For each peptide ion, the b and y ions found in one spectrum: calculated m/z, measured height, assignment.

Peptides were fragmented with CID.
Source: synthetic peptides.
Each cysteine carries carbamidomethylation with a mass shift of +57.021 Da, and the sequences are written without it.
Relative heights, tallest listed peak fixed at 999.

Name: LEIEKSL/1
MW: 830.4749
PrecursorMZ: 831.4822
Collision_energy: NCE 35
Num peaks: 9
243.134 130 b2
347.229 140 y3
356.218 160 b3
476.271 140 y4
485.261 639 b4
589.356 260 y5
613.356 559 b5
700.388 999 b6
718.398 100 y6

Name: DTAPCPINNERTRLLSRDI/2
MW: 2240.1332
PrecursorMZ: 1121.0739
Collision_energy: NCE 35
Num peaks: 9
919.963 30 b16²⁺
928.992 10 y15²⁺
973.579 10 y8
977.518 60 y16²⁺
998.013 340 b17²⁺
1013.037 10 y17²⁺
1055.526 999 b18²⁺
1063.560 280 y18²⁺
1112.468 70 b10

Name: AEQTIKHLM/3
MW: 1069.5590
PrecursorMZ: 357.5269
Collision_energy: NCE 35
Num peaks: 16
150.058 120 y1
201.087 260 b2
263.142 80 y2
264.652 20 y4²⁺
321.194 30 y5²⁺
329.146 160 b3
336.190 130 b6²⁺
371.718 50 y6²⁺
400.201 40 y3
404.719 150 b7²⁺
430.193 30 b4
435.747 999 y7²⁺
461.261 240 b8²⁺
500.268 629 y8²⁺
528.296 40 y4
641.380 10 y5

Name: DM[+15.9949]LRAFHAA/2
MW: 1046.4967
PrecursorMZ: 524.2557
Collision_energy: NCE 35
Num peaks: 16
161.092 10 y2
263.070 20 b2
298.151 50 y3
376.154 10 b3
393.224 10 y7²⁺
444.213 879 b7²⁺
445.219 310 y4
466.742 210 y8²⁺
479.732 999 b8²⁺
516.257 100 y5
532.255 10 b4
603.292 20 b5
672.358 30 y6
750.360 180 b6
785.442 30 y7
887.419 100 b7

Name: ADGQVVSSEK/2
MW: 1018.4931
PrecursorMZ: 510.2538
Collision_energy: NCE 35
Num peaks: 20
147.113 20 y1
187.071 130 b2
244.093 30 b3
276.155 50 y2
363.187 250 y3
372.151 160 b4
388.711 20 y7²⁺
417.222 150 y8²⁺
450.219 949 y4
471.220 549 b5
474.735 90 y9²⁺
549.288 999 y5
570.288 310 b6
648.356 729 y6
657.320 130 b7
744.352 30 b8
776.415 60 y7
833.436 430 y8
873.395 50 b9
948.463 20 y9

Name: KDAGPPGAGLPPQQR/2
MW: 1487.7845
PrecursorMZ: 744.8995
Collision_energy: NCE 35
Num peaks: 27
244.129 37 b2
315.166 37 b3
372.188 37 b4
398.227 19 y7²⁺
469.241 37 b5
510.783 37 y10²⁺
528.289 111 y4
559.309 444 y11²⁺
566.293 55 b6
587.820 55 y12²⁺
623.315 74 b7
625.342 999 y5
680.852 111 y14²⁺
694.352 92 b8
738.426 37 y6
795.447 222 y7
864.457 574 b10
866.484 74 y8
923.506 74 y9
961.510 37 b11
1020.559 185 y10
1117.611 148 y11
1174.633 92 y12
1186.621 19 b13
1245.670 92 y13
1314.680 37 b14
1360.697 37 y14